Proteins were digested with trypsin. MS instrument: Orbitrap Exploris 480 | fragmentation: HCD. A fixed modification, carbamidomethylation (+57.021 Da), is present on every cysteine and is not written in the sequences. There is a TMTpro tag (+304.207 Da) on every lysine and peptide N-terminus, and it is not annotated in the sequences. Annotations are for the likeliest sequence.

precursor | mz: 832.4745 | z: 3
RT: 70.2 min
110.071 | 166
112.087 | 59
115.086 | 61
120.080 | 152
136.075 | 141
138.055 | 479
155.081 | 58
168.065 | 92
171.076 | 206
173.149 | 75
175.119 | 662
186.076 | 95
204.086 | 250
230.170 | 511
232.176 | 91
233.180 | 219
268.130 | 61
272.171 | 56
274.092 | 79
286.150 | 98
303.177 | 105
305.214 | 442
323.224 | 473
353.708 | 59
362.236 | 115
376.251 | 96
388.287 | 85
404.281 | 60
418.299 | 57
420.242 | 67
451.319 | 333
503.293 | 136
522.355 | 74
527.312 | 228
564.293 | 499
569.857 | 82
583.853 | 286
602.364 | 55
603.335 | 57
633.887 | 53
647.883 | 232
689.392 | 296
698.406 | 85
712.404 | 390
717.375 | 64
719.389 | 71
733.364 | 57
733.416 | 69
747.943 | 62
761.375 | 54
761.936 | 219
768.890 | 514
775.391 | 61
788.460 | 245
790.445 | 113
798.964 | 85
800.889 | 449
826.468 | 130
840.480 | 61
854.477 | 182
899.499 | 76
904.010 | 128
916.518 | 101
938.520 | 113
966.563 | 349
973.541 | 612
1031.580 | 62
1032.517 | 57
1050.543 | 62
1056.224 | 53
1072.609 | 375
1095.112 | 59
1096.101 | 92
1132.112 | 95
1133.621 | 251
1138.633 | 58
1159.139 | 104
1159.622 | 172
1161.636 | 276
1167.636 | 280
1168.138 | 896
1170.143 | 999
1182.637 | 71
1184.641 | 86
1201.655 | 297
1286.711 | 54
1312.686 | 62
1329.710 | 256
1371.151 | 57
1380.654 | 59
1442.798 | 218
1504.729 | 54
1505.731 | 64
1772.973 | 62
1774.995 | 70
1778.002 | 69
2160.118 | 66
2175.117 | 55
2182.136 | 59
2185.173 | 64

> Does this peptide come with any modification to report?
No modifications to list.

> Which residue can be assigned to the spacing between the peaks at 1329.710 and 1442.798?
Measured gap 113.088 versus residue mass 113.084: a match to leucine or isoleucine (L/I).

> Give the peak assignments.
112.087 is imm(R-NH3), 175.119 is y1+, 286.150 is y2-NH3+, 303.177 is y2+, 305.214 is cleaved tag, 362.236 is b1+, 503.293 is y4+, 527.312 is b5++, 564.293 is b3+, 583.853 is b6++, 602.364 is y5+, 647.883 is b7++, 689.392 is y6+, 712.404 is b8++, 761.936 is b9++, 788.460 is y7+, 790.445 is b10++, 826.468 is p-H2O+++, 854.477 is b11++, 899.499 is y8-NH3+, 904.010 is b12++, 916.518 is y8+, 938.520 is b13-H2O++, 966.563 is y15++, 973.541 is y9+, 1031.580 is b15-H2O++, 1072.609 is y10+, 1201.655 is y11+, 1312.686 is y12-NH3+, 1329.710 is y12+, 1442.798 is y13+

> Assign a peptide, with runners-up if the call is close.
GSDGKLQEVGQVSVSLQR
Reliability: 0.99
Other contenders: n/a

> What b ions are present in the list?
b1, b3, b5, b6, b7, b8, b9, b10, b11 and b12.